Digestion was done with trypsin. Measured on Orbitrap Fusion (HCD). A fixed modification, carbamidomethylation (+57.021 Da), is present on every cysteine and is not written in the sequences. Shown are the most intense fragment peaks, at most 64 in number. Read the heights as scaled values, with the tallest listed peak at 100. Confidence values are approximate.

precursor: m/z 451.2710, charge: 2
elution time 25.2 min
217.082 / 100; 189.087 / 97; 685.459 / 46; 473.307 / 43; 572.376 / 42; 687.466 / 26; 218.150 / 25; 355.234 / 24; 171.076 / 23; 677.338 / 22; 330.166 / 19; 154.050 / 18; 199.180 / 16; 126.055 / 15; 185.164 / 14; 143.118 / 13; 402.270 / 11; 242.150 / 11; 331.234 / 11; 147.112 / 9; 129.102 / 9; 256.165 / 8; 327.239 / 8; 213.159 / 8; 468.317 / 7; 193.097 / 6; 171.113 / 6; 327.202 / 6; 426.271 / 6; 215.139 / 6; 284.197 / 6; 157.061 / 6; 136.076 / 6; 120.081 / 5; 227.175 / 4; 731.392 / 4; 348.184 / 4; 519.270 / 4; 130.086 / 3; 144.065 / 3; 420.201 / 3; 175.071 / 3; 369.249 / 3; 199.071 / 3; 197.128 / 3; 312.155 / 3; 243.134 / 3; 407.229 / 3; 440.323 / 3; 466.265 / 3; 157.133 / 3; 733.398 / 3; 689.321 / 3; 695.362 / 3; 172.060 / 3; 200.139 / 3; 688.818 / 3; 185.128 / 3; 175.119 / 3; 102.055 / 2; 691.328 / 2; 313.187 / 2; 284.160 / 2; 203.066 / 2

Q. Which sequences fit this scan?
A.
* SELVAAIAK [high]

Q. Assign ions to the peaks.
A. y1 = 147.112 | y2 = 218.150 | y3 = 331.234 | y4 = 402.270 | y5 = 473.307 | y6 = 572.376 | y7 = 685.459 | b2 = 217.082 | b3 = 330.166 | y1-H2O = 129.102 | y1-NH3 = 130.086 | y2-H2O = 200.139 | b2-H2O = 199.071 | b3-H2O = 312.155 | a2 = 189.087 | VA-CO internal = 143.118 | AI-CO internal = 157.133 | VA internal = 171.113 | AI internal = 185.128 | LV-CO internal = 185.164 | LV internal = 213.159 | EL-CO internal = 215.139 | VAA internal = 242.150 | EL internal = 243.134 | AAI internal = 256.165 | LVA internal = 284.197 | AAIA internal = 327.202 | LVAA internal = 355.234 | Imm-E = 102.055

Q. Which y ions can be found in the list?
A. y1, y2, y3, y4, y5, y6 and y7.

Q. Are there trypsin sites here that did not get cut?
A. It has none.